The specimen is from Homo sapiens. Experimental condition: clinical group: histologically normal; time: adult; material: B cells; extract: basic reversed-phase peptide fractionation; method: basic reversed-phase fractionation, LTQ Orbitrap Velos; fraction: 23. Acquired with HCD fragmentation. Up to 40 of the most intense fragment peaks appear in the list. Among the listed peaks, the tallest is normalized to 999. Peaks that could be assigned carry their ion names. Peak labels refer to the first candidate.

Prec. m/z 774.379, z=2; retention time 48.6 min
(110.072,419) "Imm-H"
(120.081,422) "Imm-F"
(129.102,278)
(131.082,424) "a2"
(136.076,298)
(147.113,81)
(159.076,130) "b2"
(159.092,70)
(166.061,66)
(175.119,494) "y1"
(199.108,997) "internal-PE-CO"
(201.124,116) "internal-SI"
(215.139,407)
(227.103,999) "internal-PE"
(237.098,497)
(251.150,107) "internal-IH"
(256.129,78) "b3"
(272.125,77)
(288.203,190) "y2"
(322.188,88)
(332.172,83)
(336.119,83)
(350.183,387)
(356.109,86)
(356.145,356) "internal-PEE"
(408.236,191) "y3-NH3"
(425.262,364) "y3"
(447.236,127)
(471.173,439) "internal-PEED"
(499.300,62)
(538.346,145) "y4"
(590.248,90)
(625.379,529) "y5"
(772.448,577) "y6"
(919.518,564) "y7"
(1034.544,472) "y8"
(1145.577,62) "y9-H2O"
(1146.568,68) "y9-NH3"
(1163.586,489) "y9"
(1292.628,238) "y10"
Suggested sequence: SAPEEDFFSIHIR
Chance of being right: 99%
Modified residues: none
Molecular formula: C70H102N18O22
Explained intensity: 76%
Bonds covered: 11 of 12
Precursor neutral mass: 1546.743 Da